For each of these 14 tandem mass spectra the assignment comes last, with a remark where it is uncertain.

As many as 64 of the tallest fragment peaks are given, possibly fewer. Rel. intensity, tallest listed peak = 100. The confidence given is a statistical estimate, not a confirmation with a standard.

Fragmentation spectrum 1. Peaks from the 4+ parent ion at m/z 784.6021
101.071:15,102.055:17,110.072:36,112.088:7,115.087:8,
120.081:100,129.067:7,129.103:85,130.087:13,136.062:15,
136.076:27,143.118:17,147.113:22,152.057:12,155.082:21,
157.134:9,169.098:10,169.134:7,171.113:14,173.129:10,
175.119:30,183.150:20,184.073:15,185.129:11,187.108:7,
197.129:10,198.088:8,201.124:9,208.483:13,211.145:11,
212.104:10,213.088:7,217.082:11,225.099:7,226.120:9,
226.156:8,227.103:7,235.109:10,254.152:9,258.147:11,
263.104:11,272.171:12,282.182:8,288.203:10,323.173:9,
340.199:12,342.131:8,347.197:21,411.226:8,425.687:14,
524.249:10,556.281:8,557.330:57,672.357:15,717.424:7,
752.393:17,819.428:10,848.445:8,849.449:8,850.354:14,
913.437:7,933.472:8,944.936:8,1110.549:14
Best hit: unidentified

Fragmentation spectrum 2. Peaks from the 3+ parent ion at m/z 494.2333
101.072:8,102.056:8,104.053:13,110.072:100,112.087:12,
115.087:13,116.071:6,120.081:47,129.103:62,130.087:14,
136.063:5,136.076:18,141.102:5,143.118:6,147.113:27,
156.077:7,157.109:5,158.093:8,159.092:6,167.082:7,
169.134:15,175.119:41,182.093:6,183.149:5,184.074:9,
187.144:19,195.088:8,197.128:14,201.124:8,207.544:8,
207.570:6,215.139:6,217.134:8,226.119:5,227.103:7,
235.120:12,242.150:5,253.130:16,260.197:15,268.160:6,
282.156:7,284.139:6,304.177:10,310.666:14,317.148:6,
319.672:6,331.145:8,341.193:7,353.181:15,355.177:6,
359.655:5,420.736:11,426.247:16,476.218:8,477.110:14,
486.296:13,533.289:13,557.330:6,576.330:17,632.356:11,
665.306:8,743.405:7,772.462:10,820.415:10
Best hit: RS(+79.97)TVHGMVGMGIR - 60%; RST(+79.97)VHGMVGMGIR - 40%
Explained peaks (first sequence): [(175.12, "y1"), (533.29, "y5"), (632.36, "y6"), (820.42, "y8"), (331.15, "b5²⁺"), (359.66, "b6²⁺"), (157.11, "y1-H2O"), (158.09, "y1-NH3"), (426.25, "b4-H3PO4"), (282.16, "b5-H3PO4²⁺"), (310.67, "b6-H3PO4²⁺"), (104.05, "imm. M"), (110.07, "imm. H"), (112.09, "imm. R-NH3")]

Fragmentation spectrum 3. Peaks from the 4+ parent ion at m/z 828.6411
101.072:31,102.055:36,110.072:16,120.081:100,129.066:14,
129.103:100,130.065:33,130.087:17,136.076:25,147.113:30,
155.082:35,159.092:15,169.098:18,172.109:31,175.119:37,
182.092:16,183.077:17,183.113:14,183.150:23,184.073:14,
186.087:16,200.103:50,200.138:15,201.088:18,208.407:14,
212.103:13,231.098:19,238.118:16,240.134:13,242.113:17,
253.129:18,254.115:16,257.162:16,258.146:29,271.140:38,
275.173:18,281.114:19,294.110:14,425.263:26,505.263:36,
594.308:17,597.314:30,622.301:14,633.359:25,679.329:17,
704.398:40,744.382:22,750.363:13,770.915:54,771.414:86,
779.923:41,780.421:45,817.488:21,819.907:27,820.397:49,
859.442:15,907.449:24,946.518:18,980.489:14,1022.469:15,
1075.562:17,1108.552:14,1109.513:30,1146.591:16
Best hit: unidentified

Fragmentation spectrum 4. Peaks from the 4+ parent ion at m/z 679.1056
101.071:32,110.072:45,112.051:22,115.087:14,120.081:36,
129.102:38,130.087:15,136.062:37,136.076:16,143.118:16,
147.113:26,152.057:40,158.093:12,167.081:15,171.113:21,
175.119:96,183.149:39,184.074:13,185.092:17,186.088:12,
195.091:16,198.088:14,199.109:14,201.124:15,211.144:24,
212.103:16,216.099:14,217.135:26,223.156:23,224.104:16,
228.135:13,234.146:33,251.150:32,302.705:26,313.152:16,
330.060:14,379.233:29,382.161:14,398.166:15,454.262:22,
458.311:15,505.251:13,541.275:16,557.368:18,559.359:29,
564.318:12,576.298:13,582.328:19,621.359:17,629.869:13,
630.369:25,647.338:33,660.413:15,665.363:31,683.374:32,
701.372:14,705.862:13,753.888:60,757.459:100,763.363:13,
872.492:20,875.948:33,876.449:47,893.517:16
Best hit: no peptide assigned

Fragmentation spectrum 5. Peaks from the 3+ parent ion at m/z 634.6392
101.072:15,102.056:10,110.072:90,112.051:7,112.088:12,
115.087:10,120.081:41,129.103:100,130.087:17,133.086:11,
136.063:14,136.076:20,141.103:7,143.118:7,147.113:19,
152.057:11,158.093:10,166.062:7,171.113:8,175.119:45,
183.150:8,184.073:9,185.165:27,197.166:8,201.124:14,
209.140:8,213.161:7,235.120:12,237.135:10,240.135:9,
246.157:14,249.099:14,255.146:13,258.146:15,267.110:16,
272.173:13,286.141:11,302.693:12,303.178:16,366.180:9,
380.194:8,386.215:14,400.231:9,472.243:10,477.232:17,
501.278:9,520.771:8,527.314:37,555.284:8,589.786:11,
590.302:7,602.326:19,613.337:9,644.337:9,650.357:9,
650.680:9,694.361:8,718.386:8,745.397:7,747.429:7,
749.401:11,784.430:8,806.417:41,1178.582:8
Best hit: unidentified

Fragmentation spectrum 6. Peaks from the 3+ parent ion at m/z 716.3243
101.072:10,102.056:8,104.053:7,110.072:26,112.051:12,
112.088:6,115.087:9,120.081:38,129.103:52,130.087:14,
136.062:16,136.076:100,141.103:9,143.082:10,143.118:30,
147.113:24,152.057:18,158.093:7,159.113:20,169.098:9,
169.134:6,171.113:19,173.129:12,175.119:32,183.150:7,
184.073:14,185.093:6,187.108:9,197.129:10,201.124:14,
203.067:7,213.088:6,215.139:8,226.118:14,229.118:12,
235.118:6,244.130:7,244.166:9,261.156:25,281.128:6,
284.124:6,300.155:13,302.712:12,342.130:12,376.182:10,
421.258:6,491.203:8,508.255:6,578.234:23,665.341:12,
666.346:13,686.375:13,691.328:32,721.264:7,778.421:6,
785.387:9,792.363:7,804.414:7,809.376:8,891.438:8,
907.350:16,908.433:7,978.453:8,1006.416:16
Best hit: SVSTHS(+79.97)LDVYSSIISDDNK - 40%; SVS(+79.97)THSLDVYSSIISDDNK - 30%; S(+79.97)VSTHSLDVYSSIISDDNK - 15%; SVST(+79.97)HSLDVYSSIISDDNK - 15%
Explained peaks (first sequence): [(147.11, "y1"), (261.16, "y2"), (376.18, "y3"), (491.20, "y4"), (578.23, "y5"), (691.33, "y6"), (804.41, "y7"), (891.44, "y8"), (978.45, "y9"), (187.11, "b2"), (907.35, "b8"), (1006.42, "b9"), (785.39, "b14²⁺"), (129.10, "y1-H2O"), (130.09, "y1-NH3"), (244.13, "y2-NH3"), (169.10, "b2-H2O"), (809.38, "b8-H3PO4"), (908.43, "b9-H3PO4"), (159.11, "a2"), (173.13, "int SI-CO"), (201.12, "int SI"), (203.07, "int SD"), (229.12, "int LD"), (110.07, "imm. H"), (136.08, "imm. Y")]

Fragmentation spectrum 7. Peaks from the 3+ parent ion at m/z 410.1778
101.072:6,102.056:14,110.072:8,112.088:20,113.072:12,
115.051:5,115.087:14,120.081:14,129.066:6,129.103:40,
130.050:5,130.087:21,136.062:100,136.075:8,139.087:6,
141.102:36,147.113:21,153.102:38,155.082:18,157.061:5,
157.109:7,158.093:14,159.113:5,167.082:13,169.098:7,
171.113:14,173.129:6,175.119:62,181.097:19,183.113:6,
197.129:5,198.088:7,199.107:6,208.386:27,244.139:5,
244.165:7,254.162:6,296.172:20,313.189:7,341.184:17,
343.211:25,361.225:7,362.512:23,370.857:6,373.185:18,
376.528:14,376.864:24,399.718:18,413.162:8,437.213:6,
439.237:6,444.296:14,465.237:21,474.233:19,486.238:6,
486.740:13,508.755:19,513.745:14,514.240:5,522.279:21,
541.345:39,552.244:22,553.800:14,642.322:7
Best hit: NSMRPATES(+79.97)R - 90%; NSMRPAT(+79.97)ESR - 10%
Theoretical neutral mass: 1227.5067 Da | Bond coverage: 2 of 9
Explained peaks (first sequence): [(175.12, "y1"), (514.24, "y8²⁺"), (157.11, "y1-H2O"), (158.09, "y1-NH3"), (244.14, "y2-H3PO4"), (373.19, "y3-H3PO4"), (474.23, "y4-H3PO4"), (642.32, "y6-H3PO4"), (399.72, "y7-H3PO4²⁺"), (465.24, "y8-H3PO4²⁺"), (508.76, "y9-H3PO4²⁺"), (102.06, "imm. E"), (112.09, "imm. R-NH3")]

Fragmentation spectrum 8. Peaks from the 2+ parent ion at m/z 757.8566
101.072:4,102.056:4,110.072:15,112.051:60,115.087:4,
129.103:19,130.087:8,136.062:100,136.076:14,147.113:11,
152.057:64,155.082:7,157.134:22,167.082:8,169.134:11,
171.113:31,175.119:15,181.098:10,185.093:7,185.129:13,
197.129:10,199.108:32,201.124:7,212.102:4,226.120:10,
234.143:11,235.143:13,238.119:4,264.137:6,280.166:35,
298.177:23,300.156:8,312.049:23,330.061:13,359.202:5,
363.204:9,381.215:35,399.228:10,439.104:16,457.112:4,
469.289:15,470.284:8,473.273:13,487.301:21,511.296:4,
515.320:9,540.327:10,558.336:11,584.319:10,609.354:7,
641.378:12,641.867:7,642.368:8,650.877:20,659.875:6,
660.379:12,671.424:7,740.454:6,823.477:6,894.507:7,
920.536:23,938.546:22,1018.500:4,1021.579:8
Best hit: TPVT(+79.97)PTS(+79.97)IAPSRK - 85%; TPVT(+79.97)PT(+79.97)SIAPSRK - 5%; T(+79.97)PVTPTS(+79.97)IAPSRK - 5%
Theoretical neutral mass: 1513.6943 Da | Bond coverage: 6 of 12
Explained peaks (first sequence): [(147.11, "y1"), (487.30, "y4"), (558.34, "y5"), (671.42, "y6"), (199.11, "b2"), (298.18, "b3"), (129.10, "y1-H2O"), (130.09, "y1-NH3"), (469.29, "y4-H2O"), (540.33, "y5-H2O"), (938.55, "y9-H3PO4"), (1018.50, "y9-H2O"), (181.10, "b2-H2O"), (280.17, "b3-H2O"), (381.22, "b4-H3PO4"), (171.11, "a2")]

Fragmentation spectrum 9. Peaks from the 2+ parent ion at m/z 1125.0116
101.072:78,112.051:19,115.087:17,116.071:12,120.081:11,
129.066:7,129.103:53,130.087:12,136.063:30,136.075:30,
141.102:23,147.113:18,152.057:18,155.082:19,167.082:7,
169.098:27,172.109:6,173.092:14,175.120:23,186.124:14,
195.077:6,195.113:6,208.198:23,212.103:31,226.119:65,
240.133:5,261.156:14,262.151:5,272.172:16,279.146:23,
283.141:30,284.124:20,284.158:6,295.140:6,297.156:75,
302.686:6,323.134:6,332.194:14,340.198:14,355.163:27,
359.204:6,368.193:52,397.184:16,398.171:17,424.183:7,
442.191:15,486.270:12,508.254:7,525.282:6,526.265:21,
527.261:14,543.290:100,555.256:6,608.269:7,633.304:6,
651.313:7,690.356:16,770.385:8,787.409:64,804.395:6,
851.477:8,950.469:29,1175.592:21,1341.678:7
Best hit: unknown

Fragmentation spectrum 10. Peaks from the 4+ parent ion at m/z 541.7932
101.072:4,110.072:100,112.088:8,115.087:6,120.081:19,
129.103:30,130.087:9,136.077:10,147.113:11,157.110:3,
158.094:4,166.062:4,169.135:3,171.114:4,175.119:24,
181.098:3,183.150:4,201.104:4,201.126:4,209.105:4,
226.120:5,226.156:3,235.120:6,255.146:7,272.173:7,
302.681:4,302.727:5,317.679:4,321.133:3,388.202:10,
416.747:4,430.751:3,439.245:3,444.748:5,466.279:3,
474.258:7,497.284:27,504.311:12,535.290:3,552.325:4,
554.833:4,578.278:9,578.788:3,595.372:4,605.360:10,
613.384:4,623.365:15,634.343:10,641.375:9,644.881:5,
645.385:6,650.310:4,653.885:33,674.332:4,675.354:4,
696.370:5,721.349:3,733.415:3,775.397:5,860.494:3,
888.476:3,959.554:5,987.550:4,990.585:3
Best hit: unknown

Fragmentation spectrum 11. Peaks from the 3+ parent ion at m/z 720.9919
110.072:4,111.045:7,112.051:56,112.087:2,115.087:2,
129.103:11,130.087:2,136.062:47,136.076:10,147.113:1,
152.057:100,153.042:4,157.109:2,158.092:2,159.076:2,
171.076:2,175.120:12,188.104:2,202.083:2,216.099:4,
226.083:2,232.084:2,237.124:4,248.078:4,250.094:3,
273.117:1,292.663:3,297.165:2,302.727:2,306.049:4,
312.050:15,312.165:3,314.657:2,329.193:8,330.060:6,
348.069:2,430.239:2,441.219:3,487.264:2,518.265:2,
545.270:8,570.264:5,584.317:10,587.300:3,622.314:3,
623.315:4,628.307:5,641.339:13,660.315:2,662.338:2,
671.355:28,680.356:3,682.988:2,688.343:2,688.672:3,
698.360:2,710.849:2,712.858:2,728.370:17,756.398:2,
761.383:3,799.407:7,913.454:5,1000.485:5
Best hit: RTNS(+79.97)EKTTYSNASGPGTPGR - 60%; RT(+79.97)NSEKTTYSNASGPGTPGR - 30%
Explained peaks (first sequence): [(175.12, "y1"), (329.19, "y3"), (430.24, "y4"), (487.26, "y5"), (584.32, "y6"), (292.66, "y6²⁺"), (641.34, "y7"), (728.37, "y8"), (799.41, "y9"), (913.45, "y10"), (1000.49, "y11"), (157.11, "y1-H2O"), (158.09, "y1-NH3"), (312.17, "y3-NH3"), (441.22, "b4-H3PO4"), (570.26, "b5-H3PO4"), (698.36, "b6-H3PO4"), (688.34, "precursor-H3PO4³⁺"), (216.10, "int ASG"), (273.12, "int SNA"), (112.09, "imm. R-NH3"), (136.08, "imm. Y"), (688.67, "precursor-H3PO4³⁺+i")]

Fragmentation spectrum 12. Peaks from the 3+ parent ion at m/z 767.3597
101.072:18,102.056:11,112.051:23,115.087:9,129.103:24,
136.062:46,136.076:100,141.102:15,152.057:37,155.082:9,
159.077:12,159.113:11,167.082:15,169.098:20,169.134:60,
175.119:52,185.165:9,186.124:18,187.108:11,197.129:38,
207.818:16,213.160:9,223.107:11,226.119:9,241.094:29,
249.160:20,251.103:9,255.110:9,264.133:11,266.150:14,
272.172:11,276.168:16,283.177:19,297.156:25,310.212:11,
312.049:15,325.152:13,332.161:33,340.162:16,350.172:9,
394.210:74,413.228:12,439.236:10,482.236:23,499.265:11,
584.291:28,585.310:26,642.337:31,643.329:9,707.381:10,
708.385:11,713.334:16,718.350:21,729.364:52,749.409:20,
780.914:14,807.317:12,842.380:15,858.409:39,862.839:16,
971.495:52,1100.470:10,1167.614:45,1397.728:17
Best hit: unknown

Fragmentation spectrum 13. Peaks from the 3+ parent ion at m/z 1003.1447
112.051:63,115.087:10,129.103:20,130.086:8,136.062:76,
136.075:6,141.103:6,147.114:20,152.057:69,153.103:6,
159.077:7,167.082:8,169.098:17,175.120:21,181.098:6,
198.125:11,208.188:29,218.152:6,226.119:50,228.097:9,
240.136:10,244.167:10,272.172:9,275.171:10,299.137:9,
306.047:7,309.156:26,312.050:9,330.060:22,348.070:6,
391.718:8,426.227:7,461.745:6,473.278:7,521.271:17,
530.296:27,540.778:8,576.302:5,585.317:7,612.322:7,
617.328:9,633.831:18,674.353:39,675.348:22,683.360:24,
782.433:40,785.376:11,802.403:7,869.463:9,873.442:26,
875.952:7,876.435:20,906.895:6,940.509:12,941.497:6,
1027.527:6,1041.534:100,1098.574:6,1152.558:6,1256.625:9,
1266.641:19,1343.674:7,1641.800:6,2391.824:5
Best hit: no peptide assigned

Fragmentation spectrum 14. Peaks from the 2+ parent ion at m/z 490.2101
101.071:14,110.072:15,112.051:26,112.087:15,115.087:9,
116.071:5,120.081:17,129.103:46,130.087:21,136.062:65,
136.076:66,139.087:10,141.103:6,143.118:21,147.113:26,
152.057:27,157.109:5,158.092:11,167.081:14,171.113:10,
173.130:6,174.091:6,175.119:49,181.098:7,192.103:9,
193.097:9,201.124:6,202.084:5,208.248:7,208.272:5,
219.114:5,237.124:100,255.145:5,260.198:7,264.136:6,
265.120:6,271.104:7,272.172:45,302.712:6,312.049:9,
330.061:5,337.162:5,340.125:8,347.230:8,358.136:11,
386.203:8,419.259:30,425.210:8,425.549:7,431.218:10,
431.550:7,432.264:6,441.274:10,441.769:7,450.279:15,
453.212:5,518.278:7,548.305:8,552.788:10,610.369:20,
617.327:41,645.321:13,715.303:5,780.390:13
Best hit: TYS(+79.97)SNSIK - 90%; TYSS(+79.97)NSIK - 5%
Theoretical neutral mass: 978.4059 Da | Bond coverage: 5 of 7
Explained peaks (first sequence): [(147.11, "y1"), (260.20, "y2"), (347.23, "y3"), (548.31, "y5"), (715.30, "y6"), (265.12, "b2"), (129.10, "y1-H2O"), (130.09, "y1-NH3"), (617.33, "y6-H3PO4"), (780.39, "y7-H3PO4"), (237.12, "a2"), (136.08, "imm. Y")]

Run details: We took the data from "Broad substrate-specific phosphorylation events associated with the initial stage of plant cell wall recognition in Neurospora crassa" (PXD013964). The material is from Neurospora crassa. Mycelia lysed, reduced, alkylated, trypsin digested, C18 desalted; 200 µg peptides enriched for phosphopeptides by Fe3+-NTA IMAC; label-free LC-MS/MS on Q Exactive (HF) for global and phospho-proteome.